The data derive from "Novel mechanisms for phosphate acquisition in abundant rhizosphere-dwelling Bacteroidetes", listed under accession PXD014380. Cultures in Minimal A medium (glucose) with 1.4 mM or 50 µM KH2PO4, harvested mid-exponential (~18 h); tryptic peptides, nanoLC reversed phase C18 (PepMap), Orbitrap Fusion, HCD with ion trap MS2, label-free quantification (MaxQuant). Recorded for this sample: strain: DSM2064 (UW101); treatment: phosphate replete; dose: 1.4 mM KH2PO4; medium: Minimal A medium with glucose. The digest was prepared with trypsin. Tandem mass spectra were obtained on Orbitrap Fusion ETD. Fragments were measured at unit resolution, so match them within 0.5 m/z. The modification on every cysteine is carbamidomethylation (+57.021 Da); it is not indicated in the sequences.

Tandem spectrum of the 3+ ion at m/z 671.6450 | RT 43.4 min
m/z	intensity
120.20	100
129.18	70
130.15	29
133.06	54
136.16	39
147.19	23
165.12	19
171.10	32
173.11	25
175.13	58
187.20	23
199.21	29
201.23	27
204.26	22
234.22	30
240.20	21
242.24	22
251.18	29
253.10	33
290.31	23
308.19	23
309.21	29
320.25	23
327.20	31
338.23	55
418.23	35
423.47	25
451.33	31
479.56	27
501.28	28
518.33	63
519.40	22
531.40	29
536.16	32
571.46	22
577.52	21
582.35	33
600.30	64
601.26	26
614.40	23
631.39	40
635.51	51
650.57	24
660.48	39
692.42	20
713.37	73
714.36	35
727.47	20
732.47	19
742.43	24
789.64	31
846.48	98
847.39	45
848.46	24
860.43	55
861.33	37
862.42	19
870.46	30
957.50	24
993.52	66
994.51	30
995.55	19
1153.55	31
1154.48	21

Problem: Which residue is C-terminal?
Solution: The residue is arginine (R).

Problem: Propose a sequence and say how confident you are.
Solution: HDM(ox)TVIFCFGEELKDR, 99%

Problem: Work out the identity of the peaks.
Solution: [(120.20, "F immonium"), (846.48, "y7"), (713.37, "b6"), (993.52, "y8"), (600.30, "b5"), (175.13, "y1"), (860.43, "b7"), (847.39, "y7 iso1"), (660.48, "y5"), (861.33, "b7 iso1"), (418.23, "y3"), (714.36, "b6 iso1"), (253.10, "b2"), (1153.55, "y9"), (994.51, "y8 iso1"), (251.18, "b4++"), (531.40, "y4"), (501.28, "b4"), (601.26, "b5 iso1"), (290.31, "y2"), (1154.48, "y9 iso1"), (577.52, "y9++")]